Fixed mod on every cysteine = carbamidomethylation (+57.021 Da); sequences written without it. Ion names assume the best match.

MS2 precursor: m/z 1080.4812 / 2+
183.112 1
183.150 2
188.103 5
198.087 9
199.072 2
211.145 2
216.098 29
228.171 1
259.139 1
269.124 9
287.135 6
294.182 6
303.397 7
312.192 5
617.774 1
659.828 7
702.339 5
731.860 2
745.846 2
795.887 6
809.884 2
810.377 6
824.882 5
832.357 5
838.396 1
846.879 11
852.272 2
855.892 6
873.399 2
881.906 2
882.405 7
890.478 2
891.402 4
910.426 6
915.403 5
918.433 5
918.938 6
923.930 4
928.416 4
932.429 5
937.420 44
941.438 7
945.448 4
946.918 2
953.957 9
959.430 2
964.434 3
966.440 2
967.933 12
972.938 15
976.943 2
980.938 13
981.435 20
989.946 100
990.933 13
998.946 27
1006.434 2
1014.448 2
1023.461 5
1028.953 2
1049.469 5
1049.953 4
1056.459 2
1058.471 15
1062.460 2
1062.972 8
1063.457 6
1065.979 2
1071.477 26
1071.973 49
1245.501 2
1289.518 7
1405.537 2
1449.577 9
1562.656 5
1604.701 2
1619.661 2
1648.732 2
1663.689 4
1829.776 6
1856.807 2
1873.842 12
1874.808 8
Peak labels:
mz,ion
852.272,y8
1289.518,y12
1449.577,y13 +C
1562.656,y14 +L
1663.689,y15 +T
1873.842,y17 +PL
216.098,b2 +NT
287.135,b3 +A
1856.807,y17-NH3
198.087,b2-H2O
199.072,b2-NH3
269.124,b3-H2O
188.103,a2
259.139,a3
1071.477,parent-H2O^2+
1071.973,parent-NH3^2+
294.182,internal-PLT-H2O
312.192,internal-PLT
Assignment: NTAPLTLCPLNIGSQGSTDY with a calcium ion in place of two protons (+37.947 Da) (unlocalised) (toss-up)

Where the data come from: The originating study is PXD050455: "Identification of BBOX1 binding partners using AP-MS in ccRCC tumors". The material is from Homo sapiens. Experimental condition: material: cell-derived xenograft tumor; extract: HA-agarose immunoprecipitate, tryptic digest. The protein sample was treated with trypsin for digestion. Spectra were acquired by HCD fragmentation; the instrument was Q Exactive HF.